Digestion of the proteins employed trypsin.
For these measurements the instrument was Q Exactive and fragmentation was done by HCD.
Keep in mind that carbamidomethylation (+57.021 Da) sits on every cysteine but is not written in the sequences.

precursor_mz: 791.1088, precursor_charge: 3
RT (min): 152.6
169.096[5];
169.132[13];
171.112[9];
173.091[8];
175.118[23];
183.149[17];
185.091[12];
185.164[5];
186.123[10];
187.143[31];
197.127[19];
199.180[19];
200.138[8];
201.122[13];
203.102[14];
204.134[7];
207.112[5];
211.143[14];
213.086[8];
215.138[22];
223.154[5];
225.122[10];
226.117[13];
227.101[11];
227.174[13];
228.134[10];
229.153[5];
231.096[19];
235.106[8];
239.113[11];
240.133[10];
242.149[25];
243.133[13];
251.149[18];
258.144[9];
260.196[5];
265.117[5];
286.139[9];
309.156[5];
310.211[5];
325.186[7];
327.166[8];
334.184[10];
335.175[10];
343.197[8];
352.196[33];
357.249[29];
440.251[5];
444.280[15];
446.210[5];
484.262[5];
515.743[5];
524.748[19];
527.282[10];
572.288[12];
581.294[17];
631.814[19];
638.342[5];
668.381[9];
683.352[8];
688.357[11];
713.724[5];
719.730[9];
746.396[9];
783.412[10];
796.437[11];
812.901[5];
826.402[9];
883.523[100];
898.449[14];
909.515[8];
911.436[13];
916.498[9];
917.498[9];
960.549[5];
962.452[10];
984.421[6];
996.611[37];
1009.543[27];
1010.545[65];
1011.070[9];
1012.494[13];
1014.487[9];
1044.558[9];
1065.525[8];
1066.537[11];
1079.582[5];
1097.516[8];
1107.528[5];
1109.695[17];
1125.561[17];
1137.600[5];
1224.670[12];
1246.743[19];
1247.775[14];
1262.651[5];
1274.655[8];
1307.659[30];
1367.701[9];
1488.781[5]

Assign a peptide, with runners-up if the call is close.
TLHTTASNWLHLIPQTLSPLK (almost certain)

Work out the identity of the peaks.
260.196 is y2; 357.249 is y3; 444.280 is y4; 883.523 is y8; 996.611 is y9; 1109.695 is y10; 1246.743 is y11; 909.515 is y16++; 719.730 is y19+++; 215.138 is b2; 352.196 is b3; 826.402 is b8; 1012.494 is b9; 1125.561 is b10; 631.814 is b11++; 688.357 is b12++; 1488.781 is b13; 197.127 is b2-H2O; 334.184 is b3-H2O; 187.143 is a2; 309.156 is internal PQT-H2O; 325.186 is internal QTL-H2O; 327.166 is internal PQT; 343.197 is internal QTL; 440.251 is internal IPQT; 527.282 is internal PQTLS